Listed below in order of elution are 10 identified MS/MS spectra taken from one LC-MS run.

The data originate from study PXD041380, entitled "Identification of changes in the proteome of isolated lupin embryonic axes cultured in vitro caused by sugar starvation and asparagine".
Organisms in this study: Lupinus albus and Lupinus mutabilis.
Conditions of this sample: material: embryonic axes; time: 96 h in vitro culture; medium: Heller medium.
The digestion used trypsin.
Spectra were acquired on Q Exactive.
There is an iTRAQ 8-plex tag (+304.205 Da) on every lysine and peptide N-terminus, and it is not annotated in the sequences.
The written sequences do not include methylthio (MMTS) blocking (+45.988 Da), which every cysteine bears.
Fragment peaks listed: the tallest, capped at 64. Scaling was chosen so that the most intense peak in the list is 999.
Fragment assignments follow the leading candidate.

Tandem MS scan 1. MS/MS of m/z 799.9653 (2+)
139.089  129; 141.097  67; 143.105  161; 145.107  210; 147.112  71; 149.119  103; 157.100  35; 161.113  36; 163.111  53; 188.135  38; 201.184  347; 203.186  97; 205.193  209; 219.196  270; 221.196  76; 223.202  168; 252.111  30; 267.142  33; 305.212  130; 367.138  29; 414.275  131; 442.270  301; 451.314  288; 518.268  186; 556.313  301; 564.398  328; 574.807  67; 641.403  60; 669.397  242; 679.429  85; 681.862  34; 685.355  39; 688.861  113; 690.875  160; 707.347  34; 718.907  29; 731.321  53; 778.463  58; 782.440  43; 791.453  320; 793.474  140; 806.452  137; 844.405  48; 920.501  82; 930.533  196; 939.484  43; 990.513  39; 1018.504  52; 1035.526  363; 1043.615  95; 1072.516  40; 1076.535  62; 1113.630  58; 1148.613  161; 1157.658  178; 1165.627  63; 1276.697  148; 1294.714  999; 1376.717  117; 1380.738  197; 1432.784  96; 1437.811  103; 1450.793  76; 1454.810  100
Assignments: 451.31 y1 +K, 564.40 y2 +I, 679.43 y3 +D, 793.47 y4 +N, 930.53 y5 +H, 1043.62 y6 +L, 1157.66 y7 +N, 442.27 b1 +H, 556.31 b2 +N, 669.40 b3 +L, 806.45 b4 +H, 920.50 b5 +N, 1035.53 b6 +D, 518.27 b6++, 1148.61 b7 +I, 574.81 b7++, 1018.50 b6-NH3, 414.28 a1, 641.40 a3, 778.46 a4, 791.45 prec-NH3++, 367.14 HND internal, 305.21 tag ion
Ranked matches:
1) HNLHNDIK: very high

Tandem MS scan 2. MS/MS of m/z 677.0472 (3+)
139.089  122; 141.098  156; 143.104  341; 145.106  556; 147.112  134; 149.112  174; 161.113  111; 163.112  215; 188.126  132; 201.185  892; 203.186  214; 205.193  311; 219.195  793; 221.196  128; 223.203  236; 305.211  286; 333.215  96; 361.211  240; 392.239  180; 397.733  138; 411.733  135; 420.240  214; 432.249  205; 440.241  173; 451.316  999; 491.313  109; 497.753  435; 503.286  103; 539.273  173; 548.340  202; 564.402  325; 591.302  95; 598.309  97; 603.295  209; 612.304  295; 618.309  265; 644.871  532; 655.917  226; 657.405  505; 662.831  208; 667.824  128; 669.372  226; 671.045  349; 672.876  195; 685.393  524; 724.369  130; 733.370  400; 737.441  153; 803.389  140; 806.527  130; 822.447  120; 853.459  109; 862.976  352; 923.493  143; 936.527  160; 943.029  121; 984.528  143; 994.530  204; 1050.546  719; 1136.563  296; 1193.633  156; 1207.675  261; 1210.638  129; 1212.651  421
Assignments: 451.32 y1 +K, 564.40 y2 +I, 806.53 y4 +EL, 1207.68 y8, 672.88 y9++ +H, 392.24 b1 +S, 491.31 b2 +V, 548.34 b3 +G, 685.39 b4 +H, 822.45 b5 +H, 411.73 b5++, 440.24 b6++ +G, 497.75 b7++ +D, 612.30 b9++ +TQ, 733.37 b11++ +EL, 539.27 b8-H2O++, 603.30 b9-H2O++, 667.82 b10-H2O++, 724.37 b11-H2O++, 671.05 prec-H2O+++, 305.21 tag ion
Ranked matches:
1) SVGHHGDTQELIK: very high

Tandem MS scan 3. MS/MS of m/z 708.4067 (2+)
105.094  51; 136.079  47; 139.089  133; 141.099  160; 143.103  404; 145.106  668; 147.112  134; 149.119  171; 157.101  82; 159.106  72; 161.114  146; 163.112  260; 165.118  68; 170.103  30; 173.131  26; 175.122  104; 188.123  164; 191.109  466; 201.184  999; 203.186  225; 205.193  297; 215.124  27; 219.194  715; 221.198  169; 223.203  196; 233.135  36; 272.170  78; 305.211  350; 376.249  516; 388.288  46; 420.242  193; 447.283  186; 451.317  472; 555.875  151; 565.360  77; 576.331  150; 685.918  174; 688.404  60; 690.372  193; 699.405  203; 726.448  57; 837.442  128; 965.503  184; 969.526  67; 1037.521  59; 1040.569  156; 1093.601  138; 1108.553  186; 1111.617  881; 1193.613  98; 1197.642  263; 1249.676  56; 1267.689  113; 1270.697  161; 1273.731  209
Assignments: 451.32 y1 +K, 726.45 y3 +FQ, 969.53 y5 +EN, 1040.57 y6 +A, 376.25 b1 +A, 447.28 b2 +A, 576.33 b3 +E, 690.37 b4 +N, 837.44 b5 +F, 965.50 b6 +Q, 699.41 prec-H2O++, 305.21 tag ion
Ranked matches:
1) AAENFQK: very high

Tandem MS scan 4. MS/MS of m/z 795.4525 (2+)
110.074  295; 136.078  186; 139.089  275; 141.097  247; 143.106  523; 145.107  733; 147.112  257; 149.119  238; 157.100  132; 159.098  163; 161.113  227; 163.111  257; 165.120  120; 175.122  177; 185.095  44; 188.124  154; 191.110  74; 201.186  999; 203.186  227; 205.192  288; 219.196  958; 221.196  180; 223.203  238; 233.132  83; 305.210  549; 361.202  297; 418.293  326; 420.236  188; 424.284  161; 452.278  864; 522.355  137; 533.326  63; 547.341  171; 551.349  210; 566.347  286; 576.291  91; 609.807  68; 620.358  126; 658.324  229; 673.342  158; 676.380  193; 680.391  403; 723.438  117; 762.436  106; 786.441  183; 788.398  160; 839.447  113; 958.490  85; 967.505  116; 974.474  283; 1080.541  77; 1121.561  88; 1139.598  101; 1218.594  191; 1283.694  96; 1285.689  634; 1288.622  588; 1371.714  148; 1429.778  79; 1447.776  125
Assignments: 522.36 y2 +AK, 418.29 b1 +L, 547.34 b2 +E, 676.38 b3 +E, 839.45 b4 +Y, 967.51 b5 +Q, 1139.60 b7 +TA, 786.44 prec-H2O++, 136.08 immonium Y
Ranked matches:
1) LEEYQTAK: high

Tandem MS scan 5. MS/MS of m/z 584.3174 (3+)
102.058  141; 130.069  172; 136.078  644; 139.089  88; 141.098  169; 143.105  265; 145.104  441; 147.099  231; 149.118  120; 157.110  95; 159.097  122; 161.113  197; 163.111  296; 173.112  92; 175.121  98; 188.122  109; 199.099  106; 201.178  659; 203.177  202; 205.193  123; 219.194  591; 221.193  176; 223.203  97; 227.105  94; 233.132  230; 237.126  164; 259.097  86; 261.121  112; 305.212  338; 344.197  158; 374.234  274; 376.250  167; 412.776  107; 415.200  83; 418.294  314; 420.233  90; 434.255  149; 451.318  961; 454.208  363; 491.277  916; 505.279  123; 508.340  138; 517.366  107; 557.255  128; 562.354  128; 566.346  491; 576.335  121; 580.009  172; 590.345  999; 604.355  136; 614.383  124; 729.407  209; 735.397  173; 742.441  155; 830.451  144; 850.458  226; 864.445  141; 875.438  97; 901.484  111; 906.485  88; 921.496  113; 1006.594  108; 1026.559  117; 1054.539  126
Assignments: 451.32 y1 +K, 566.35 y2 +D, 729.41 y3 +Y, 830.45 y4 +T, 901.48 y5 +A, 376.25 b1 +A, 491.28 b2 +D, 590.35 b3 +V, 850.46 b5 +PY, 921.50 b6 +A, 562.35 a3, 305.21 tag ion
Ranked matches:
1) ADVPYATYDK: very high

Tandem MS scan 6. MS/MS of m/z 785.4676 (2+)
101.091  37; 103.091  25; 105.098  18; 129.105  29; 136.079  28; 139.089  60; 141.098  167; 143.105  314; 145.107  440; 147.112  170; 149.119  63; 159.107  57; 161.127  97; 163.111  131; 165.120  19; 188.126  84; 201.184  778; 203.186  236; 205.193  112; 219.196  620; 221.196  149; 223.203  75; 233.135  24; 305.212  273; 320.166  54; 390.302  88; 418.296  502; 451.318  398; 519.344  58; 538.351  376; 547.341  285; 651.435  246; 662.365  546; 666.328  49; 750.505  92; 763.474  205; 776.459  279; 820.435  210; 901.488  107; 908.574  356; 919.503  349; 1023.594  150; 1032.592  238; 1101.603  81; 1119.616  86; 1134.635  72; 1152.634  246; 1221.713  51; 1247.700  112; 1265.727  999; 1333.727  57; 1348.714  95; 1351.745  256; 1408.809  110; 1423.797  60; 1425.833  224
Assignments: 451.32 y1 +K, 538.35 y2 +S, 651.44 y3 +I, 750.51 y4 +V, 908.57 y6 +GT, 1023.59 y7 +D, 1152.63 y8 +E, 418.30 b1 +L, 547.34 b2 +E, 662.37 b3 +D, 820.44 b5 +GT, 919.50 b6 +V, 1032.59 b7 +I, 1119.62 b8 +S, 1134.64 y8-H2O, 901.49 b6-H2O, 1101.60 b8-H2O, 390.30 a1, 519.34 a2, 776.46 prec-H2O++, 305.21 tag ion
Ranked matches:
1) LEDGTVISK: very high

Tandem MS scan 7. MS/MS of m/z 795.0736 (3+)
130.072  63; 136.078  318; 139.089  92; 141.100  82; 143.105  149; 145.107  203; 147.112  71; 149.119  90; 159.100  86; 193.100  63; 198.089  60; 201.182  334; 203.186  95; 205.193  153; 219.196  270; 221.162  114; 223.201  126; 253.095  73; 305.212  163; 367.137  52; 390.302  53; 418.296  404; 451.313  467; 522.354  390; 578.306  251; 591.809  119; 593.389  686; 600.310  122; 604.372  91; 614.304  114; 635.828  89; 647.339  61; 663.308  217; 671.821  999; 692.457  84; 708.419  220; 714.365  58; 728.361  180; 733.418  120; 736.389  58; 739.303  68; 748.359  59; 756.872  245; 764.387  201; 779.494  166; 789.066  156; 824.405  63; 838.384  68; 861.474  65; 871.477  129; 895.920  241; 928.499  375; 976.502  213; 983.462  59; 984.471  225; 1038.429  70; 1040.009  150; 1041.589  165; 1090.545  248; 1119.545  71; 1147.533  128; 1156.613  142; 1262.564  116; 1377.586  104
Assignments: 451.31 y1 +K, 522.35 y2 +A, 593.39 y3 +A, 708.42 y4 +D, 871.48 y5 +Y, 928.50 y6 +G, 1041.59 y7 +L, 1156.61 y8 +D, 647.34 y9++ +H, 983.46 y14++, 418.30 b1 +L, 604.37 b2 +W, 733.42 b3 +E, 861.47 b4 +Q, 976.50 b5 +D, 1090.55 b6 +N, 614.30 b7++ +H, 671.82 b8++ +D, 728.36 b9++ +L, 756.87 b10++ +G, 895.92 b12++ +YD, 663.31 b8-NH3++, 748.36 b10-NH3++, 390.30 a1, 789.07 prec-H2O+++, 253.10 HD internal, 367.14 DNH internal, 136.08 immonium Y, 305.21 tag ion
Ranked matches:
1) LWEQDNHDLGYDAAK: very high

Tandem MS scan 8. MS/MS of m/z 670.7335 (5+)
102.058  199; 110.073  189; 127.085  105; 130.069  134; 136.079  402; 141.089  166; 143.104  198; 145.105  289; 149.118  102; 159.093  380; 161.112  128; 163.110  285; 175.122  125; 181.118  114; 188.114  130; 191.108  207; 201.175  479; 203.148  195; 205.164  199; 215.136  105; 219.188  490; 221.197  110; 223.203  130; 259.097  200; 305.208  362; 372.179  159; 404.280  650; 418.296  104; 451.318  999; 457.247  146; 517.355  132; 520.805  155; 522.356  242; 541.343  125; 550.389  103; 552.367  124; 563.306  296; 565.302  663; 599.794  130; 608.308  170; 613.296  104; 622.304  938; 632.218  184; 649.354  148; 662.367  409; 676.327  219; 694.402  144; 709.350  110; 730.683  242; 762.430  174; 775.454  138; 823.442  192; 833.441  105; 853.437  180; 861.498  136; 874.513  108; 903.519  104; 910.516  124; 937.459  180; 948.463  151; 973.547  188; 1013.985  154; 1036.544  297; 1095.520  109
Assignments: 451.32 y1 +K, 833.44 y11++, 948.46 y13++ +DD, 1013.99 y14++ +M, 676.33 y14+++, 1095.52 y15++ +Y, 730.68 y15+++, 563.31 b2 +EE, 662.37 b3 +V, 775.45 b4 +L, 903.52 b5 +Q, 372.18 PHH internal, 110.07 immonium H, 136.08 immonium Y, 159.09 immonium W
Ranked matches:
1) EEVLQAWYMDDSDEDQRLPHHK: high

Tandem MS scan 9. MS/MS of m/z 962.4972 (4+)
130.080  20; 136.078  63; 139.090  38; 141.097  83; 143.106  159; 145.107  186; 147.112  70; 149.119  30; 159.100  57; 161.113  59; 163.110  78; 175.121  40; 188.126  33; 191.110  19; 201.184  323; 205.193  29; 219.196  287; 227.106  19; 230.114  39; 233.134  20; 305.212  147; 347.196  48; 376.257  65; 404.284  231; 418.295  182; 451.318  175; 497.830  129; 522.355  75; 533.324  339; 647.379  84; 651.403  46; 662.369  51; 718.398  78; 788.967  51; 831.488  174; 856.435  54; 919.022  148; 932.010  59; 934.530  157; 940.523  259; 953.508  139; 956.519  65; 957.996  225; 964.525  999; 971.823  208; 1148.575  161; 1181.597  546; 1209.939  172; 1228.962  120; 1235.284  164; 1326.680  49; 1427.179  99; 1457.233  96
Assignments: 451.32 y1 +K, 522.36 y2 +A, 651.40 y3 +E, 934.53 y5 +PW, 1326.68 y8 +FMN, 856.44 y11++ +RDN, 1427.18 y21++, 1148.58 y24+++ +TGK, 404.28 b1 +V, 497.83 b4++ +TGK, 788.97 b9++, 1457.23 b20++, 971.82 b20+++, 958.00 prec-H2O++++, 305.21 tag ion
Ranked matches:
1) VTGKPEEQVEVDTDRDNFMNPWEAK: high

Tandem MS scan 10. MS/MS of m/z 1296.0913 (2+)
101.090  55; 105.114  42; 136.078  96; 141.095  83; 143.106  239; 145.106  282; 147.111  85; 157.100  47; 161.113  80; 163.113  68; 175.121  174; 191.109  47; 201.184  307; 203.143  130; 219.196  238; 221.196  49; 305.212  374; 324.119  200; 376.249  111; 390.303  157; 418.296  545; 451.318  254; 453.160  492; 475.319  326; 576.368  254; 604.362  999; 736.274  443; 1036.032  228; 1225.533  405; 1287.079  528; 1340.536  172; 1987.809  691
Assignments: 175.12 y1 +R, 324.12 y2 +C, 453.16 y3 +E, 736.27 y6 +PAD, 1225.53 y11, 1987.81 y18, 418.30 b1 +L, 475.32 b2 +G, 604.36 b3 +E, 390.30 a1, 576.37 a3, 1287.08 prec-H2O++, 136.08 immonium Y, 305.21 tag ion
Ranked matches:
1) LGEPSQGYDDFAASLPADECR: high